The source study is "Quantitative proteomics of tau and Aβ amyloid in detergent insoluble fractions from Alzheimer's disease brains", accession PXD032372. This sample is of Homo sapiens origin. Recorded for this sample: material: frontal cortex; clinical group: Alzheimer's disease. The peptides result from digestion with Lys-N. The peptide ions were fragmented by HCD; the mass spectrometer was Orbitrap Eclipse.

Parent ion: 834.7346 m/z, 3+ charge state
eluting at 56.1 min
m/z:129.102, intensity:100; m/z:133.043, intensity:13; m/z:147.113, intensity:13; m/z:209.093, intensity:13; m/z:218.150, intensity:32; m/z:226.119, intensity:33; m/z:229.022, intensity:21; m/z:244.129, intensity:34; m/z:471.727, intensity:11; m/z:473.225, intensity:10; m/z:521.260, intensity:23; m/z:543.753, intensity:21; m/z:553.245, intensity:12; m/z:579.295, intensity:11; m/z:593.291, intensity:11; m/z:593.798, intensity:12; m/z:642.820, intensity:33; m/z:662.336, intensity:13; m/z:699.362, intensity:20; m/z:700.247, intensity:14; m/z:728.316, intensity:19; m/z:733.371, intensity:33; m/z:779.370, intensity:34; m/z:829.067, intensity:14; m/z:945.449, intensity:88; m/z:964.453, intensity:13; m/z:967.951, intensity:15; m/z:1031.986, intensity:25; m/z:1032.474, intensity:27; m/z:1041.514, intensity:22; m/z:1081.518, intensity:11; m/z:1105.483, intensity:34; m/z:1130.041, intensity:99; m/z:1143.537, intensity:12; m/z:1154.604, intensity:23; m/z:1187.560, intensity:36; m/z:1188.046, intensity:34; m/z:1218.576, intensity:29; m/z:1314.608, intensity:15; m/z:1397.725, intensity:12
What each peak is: 129.102: y1-18 | 1130.041: y20^2+ | 945.449: y9 | 1187.560: y21^2+ | 779.370: b13^2+ | 1105.483: y10 | 244.129: b2 | 733.371: y7 | 642.820: b11^2+ | 226.119: b2-18 | 218.150: y2 | 1218.576: y11 | 1031.986: y18^2+ | 543.753: b9^2+ | 699.362: b12^2+ | 967.951: y17^2+ | 829.067: precursor-17^3+ | 964.453: b17^2+ | 133.043: imm(C(cam)) | 662.336: y6 | 147.113: y1 | 553.245: y10^2+ | 1397.725: b12 | 593.291: b10^2+ | 1081.518: y19^2+ | 473.225: y9^2+
Best candidate: KDPVQC[+57.0215]SRDVVIC[+57.0215]PDASLEDAK
Confidence in the match: very strong, 99%
Formula: C103H172N30O38S2; Precursor mass error: -2.8 ppm; Matched intensity: 76%; Organism: Homo sapiens; Precursor neutral mass: 2501.182 Da; Order not shown by the fragments: C6-D9, P14-D15, L18-D20